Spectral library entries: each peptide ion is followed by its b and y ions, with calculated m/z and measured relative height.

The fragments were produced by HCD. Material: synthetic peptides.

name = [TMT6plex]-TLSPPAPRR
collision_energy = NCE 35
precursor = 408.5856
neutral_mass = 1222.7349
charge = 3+
#Product m/z|I(rel)|annotation
531.334|999|b3
175.119|500|y1
347.211|500|y6(2+)
444.302|420|b2
428.273|260|y3
596.363|230|y5
331.220|200|y2
390.727|140|y7(2+)
298.685|130|y5(2+)
214.640|120|y3(2+)
447.268|90|y8(2+)
499.310|90|y4
525.319|70|b8(2+)
693.415|70|y6
780.448|20|y7
796.477|20|b6
250.159|10|y4(2+)

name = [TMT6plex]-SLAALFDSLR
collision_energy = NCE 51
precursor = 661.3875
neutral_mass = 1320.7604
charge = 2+
#Product m/z|I(rel)|annotation
175.119|999|y1
501.323|999|b3
572.361|909|b4
317.202|669|b1
375.235|629|y3
430.286|539|b2
685.445|200|b5
288.203|110|y2
490.262|50|y4
947.540|40|b7
637.330|20|y5
821.452|20|y7
892.489|20|y8
750.414|10|y6
832.513|10|b6

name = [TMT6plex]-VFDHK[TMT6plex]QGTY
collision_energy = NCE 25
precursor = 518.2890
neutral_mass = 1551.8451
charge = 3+
#Product m/z|I(rel)|annotation
543.329|999|b5(2+)
591.334|250|b3
364.700|200|b4(2+)
607.358|160|b6(2+)
635.869|140|b7(2+)
468.209|120|y4
182.081|110|y1
481.766|110|y6(2+)
283.129|80|y2
825.467|80|y5
686.393|40|b8(2+)

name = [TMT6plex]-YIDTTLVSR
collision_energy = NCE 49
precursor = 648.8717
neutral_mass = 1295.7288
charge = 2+
#Product m/z|I(rel)|annotation
621.345|999|b3
175.119|839|y1
393.234|709|b1
722.392|370|b4
676.399|350|y6
506.318|330|b2
262.151|230|y2
823.440|220|b5
474.303|100|y4
361.219|90|y3
904.510|50|y8
575.351|40|y5
791.426|40|y7

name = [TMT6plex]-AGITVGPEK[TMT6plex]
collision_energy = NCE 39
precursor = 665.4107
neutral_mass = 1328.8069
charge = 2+
#Product m/z|I(rel)|annotation
659.393|999|y4
572.361|649|b4
358.229|470|b2
471.313|430|b3
376.276|400|y1
602.371|380|y3
671.429|350|b5
859.509|330|y6
758.461|250|y5
301.207|240|b1
728.450|230|b6
1029.614|150|y8
972.593|90|y7
954.546|80|b8
330.200|20|y4(2+)
505.318|20|y2